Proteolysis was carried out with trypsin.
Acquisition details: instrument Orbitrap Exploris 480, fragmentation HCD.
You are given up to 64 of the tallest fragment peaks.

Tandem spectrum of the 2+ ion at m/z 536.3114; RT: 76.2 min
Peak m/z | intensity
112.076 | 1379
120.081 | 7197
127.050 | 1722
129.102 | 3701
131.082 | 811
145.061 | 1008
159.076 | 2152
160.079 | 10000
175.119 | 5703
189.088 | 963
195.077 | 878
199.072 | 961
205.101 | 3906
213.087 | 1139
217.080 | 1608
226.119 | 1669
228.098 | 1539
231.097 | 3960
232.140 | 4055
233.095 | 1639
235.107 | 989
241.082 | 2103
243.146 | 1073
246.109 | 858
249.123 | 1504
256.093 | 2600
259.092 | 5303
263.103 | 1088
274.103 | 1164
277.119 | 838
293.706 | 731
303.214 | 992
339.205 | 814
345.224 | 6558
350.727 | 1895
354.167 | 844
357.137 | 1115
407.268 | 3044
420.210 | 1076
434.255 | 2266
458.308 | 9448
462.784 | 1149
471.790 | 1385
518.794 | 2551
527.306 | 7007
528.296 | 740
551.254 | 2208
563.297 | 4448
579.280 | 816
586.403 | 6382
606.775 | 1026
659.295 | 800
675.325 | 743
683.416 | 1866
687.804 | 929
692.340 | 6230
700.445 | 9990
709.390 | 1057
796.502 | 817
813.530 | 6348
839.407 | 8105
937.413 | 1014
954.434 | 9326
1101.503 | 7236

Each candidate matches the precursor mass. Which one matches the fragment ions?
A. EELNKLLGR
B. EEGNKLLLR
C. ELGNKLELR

Option A. Matched b and y ions per candidate: 12 for A, 5 for B and 2 for C.

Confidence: 99%
What each peak is: {"y(1)": 175.119, "y(2)": 232.140, "y(3)": 345.224, "y(4)": 458.308, "y(5)": 586.403, "y(5)²⁺": 293.706, "y(6)": 700.445, "y(6)²⁺": 350.727, "y(7)": 813.530, "y(7)²⁺": 407.268, "y(8)²⁺": 471.790, "b(2)": 259.092, "y(6)-NH3": 683.416, "y(7)-NH3": 796.502, "y(8)-H2O²⁺": 462.784, "b(2)-H2O": 241.082, "b(3)-H2O": 354.167, "b(6)-H2O": 709.390, "a(2)": 231.097, "prec-H2O²⁺": 527.306, "int NK": 243.146}